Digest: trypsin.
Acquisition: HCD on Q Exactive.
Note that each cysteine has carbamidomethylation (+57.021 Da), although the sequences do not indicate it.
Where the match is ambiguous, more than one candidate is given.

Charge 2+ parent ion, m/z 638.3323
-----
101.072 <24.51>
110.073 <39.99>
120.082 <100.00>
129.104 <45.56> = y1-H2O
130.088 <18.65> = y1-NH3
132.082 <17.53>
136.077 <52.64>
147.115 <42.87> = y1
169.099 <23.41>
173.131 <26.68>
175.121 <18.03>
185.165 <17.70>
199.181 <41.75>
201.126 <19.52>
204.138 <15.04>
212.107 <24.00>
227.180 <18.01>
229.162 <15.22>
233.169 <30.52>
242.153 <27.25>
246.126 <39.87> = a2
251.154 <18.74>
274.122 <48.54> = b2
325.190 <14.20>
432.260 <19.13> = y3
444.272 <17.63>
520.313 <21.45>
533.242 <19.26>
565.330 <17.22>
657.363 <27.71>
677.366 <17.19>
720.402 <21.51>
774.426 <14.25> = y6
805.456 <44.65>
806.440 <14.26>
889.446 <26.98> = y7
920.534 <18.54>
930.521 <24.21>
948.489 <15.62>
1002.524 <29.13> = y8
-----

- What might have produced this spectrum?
  SWLDNIDWVK (confidence 99%)